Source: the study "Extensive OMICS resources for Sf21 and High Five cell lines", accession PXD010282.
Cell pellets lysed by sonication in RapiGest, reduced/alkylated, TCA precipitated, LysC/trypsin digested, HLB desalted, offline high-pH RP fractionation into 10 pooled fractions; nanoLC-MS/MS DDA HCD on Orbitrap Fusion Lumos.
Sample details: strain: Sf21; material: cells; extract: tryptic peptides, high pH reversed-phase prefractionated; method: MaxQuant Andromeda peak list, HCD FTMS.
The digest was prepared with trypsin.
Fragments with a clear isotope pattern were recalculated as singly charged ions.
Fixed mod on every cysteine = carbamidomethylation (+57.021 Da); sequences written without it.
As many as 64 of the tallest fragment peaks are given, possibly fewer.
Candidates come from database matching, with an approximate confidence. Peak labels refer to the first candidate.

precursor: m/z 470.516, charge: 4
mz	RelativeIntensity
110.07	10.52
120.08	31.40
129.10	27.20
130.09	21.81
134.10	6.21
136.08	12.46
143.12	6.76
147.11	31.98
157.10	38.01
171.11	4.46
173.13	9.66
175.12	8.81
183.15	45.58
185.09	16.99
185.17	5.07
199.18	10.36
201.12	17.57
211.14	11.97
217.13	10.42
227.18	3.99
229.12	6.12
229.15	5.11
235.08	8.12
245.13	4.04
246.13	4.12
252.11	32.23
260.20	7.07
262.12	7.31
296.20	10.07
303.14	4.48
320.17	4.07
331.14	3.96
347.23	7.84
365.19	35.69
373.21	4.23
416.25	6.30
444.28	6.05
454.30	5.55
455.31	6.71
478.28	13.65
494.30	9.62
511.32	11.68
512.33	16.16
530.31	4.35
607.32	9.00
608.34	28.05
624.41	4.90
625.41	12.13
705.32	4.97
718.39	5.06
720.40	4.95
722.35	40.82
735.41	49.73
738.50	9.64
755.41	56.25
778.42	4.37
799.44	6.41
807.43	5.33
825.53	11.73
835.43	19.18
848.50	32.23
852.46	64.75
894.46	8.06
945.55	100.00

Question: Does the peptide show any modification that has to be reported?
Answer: No reportable modification.

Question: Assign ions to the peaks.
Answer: 147.11 y1+ +K | 416.25 y4+ +PAT | 735.41 y6+ +YR | 848.50 y7+ +I | 945.55 y8+ +P | 252.11 b2+ +NH | 365.19 b3+ +L | 478.28 b4+ +I | 607.32 b5+ +E | 722.35 b6+ +D | 835.43 b7+ +L | 129.10 y1-H2O+ | 130.09 y1-NH3+ | 718.39 y6-NH3+ | 235.08 b2-NH3+ | 705.32 b6-NH3+ | 183.15 internal PI-CO | 199.18 internal LI-CO | 201.12 internal DL-CO | 211.14 internal PI | 227.18 internal LI | 229.12 internal DL | 320.17 internal YR | 530.31 internal PIYR | 110.07 imm(H) | 136.08 imm(Y)

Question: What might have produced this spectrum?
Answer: NHLIEDLVPIYRPATK (confidence 0.99)

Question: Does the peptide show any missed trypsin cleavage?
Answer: Zero.